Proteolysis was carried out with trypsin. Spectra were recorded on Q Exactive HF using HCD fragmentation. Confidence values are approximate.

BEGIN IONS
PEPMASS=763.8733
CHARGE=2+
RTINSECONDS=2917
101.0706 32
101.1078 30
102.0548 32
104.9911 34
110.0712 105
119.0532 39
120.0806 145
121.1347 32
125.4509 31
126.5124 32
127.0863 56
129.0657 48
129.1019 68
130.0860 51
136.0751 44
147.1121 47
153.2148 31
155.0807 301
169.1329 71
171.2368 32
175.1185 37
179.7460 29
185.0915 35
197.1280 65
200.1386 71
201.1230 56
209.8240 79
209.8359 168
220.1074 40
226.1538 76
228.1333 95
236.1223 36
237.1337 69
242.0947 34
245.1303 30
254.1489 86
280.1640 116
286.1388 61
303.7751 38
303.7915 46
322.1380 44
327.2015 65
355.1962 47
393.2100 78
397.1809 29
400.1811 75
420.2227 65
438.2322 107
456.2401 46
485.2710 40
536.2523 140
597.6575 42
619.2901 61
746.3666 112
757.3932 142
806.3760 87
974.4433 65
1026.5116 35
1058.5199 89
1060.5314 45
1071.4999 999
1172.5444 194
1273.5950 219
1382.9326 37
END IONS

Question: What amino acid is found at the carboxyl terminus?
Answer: Arginine, symbol R.

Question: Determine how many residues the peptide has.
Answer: 14 residues.

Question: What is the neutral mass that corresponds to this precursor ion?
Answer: 1525.732 Da, obtained as 2 × (m/z − 1.00728).

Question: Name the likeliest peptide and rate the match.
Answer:
#1 GPVTTPGC(cam)PEGWLR (confidence 99%)

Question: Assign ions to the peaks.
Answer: 102.05 E immonium, 127.09 a2, 155.08 b2, 169.13 int(PV-CO), 175.12 y1, 197.13 int(PV), 201.12 int(VT), 226.15 a3, 254.15 b3, 327.20 a4, 355.20 b4, 438.23 b5-H2O, 456.24 b5, 536.25 y9^2, 757.39 y6, 974.44 y8, 1071.50 y9, 1172.54 y10, 1273.60 y11

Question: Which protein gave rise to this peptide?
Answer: Uncharacterized protein LOC116296722 (LOC116296722, A0A6P8HZ03, Actinia tenebrosa), residues 1217 to 1230.

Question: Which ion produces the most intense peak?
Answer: m/z 1071.4999 corresponds to y9, i.e. the last 9 residues (PGCPEGWLR), charge 1+.